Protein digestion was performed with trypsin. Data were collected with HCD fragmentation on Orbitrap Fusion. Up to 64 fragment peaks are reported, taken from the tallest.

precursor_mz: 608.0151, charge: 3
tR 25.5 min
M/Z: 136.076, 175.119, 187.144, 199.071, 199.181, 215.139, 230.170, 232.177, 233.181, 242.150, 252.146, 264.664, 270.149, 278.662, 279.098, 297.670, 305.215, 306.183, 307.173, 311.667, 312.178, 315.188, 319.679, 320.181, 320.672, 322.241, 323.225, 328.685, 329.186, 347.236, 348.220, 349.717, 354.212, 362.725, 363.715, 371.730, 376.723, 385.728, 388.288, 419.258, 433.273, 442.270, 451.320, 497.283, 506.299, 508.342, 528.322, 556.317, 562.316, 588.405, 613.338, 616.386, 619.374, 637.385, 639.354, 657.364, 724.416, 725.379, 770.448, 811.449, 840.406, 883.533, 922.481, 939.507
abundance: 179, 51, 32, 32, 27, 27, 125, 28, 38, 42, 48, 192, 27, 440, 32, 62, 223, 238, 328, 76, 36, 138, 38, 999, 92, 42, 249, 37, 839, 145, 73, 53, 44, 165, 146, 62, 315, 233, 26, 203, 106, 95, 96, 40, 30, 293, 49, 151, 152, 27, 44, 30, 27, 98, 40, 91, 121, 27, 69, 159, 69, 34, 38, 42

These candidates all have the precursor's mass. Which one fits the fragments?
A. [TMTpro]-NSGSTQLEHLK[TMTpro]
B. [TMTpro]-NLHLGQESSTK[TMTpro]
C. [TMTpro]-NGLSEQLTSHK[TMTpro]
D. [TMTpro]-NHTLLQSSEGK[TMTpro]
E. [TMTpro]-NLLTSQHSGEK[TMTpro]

Answer: D
For the b and y ions, the match counts are 3 for A, 3 for B, 2 for C, 16 for D and 4 for E.

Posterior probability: 0.99
Peak labels: [(187.144, "int(TL-CO)"), (215.139, "int(TL)"), (242.150, "int(LQ)"), (270.149, "b2-NH3++"), (278.662, "b2++"), (305.215, "intact tag"), (320.181, "b3-H2O++"), (320.672, "b3-NH3++"), (329.186, "b3++"), (376.723, "b4-H2O++"), (385.728, "b4++"), (419.258, "b1"), (442.270, "b5++"), (451.320, "y1"), (506.299, "b6++"), (508.342, "y2"), (528.322, "a2"), (556.317, "b2"), (619.374, "y3-H2O"), (637.385, "y3"), (639.354, "b3-H2O"), (657.364, "b3"), (724.416, "y4"), (770.448, "b4"), (811.449, "y5"), (883.533, "b5"), (922.481, "y6-NH3"), (939.507, "y6")]